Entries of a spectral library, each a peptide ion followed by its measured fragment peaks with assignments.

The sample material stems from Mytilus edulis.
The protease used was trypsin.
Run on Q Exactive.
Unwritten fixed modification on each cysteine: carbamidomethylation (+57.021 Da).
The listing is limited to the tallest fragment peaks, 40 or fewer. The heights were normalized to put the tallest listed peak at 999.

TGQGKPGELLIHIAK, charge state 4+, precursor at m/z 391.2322
[110.071,477] [imm(H)],
[120.081,168],
[129.102,999] [y1-H2O],
[130.086,242] [y1-NH3],
[131.081,179] [a2],
[136.075,176],
[141.066,111] [b2-H2O],
[147.113,346] [y1],
[149.023,519],
[155.081,123],
[159.076,246] [b2],
[169.060,135],
[175.118,139],
[186.087,128],
[186.123,170],
[218.150,279] [y2],
[223.155,304],
[234.650,135] [y4^2],
[251.150,547],
[284.124,300] [internal PGE],
[331.233,247] [y3],
[364.233,480] [internal LIH],
[397.209,236] [internal PGEL],
[418.241,556],
[468.293,496] [y4],
[477.317,138] [internal LLIH],
[510.291,208] [internal PGELL],
[530.220,557],
[531.327,107],
[545.833,271] [y10^2],
[580.271,105],
[581.376,403] [y5],
[582.386,106],
[643.303,316],
[693.356,130],
[694.461,272] [y6],
[760.434,198],
[807.548,137] [y7],
[993.608,199] [y9],
[1090.657,112] [y10]
Match confidence: high